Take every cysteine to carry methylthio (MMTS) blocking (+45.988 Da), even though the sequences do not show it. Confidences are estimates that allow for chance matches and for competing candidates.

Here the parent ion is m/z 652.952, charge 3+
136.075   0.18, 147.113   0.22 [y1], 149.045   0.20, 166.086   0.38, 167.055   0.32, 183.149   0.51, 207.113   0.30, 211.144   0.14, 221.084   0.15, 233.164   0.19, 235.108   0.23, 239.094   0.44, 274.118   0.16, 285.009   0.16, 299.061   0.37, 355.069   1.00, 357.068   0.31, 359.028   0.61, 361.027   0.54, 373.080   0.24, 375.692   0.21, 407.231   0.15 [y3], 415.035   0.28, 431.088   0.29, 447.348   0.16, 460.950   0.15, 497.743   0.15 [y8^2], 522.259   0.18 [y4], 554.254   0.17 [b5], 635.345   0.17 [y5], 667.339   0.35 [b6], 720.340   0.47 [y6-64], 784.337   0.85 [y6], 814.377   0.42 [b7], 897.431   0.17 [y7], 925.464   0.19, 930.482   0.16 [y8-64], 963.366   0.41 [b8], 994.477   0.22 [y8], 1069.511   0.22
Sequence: SLHSELM(+15.99)CPICLDM(+15.99)LK
Assignment confidence: firm
Chemical formula: C80H137N19O25S6 | Neutral mass: 1955.834 Da

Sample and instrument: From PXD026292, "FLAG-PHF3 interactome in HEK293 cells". This sample is of Homo sapiens origin. Experimental condition: strain: HEK293T; material: cells (anti-FLAG immunoprecipitate); time: 48 h after transfection. Digestion protease: trypsin. MS/MS on Q Exactive, fragmentation by HCD.